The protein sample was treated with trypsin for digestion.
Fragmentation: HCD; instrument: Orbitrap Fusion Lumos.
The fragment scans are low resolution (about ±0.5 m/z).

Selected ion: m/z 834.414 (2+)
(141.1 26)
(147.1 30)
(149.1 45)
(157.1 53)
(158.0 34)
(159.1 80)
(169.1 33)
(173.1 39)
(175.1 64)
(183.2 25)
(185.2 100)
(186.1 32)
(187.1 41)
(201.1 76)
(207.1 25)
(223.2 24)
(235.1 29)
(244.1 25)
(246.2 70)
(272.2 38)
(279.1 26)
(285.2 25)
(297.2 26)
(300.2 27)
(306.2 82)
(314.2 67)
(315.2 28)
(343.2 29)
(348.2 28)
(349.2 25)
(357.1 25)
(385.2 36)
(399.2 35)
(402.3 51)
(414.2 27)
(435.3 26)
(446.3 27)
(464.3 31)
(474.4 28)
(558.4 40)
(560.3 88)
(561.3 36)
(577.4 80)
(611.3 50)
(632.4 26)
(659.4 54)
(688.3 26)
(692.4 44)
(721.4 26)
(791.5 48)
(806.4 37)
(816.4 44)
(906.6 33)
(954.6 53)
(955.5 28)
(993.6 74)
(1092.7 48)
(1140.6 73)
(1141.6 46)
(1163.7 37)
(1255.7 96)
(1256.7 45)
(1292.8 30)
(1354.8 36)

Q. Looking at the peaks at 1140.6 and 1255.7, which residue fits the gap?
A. It works out to 115.1, which fits aspartate (D) (residue mass 115.0).

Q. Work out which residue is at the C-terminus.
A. R, that is, arginine.

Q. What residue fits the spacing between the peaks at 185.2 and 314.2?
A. Peak-to-peak difference 129.0; matches glutamate (E), residue mass 129.0.

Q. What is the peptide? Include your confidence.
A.
- IAEVDGEYVDITSTR [99%]

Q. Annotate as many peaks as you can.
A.
- a2 or y1-H2O, 157.1
- y1, 175.1
- b2, 185.2
- b3-NH3, 297.2
- b3, 314.2
- y4-H2O, 446.3
- y4, 464.3
- y5, 577.4
- y6, 692.4
- y7, 791.5
- y8, 954.6
- y8 13C, 955.5
- y10, 1140.6
- y10 13C, 1141.6
- y11, 1255.7
- y11 13C, 1256.7
- y12, 1354.8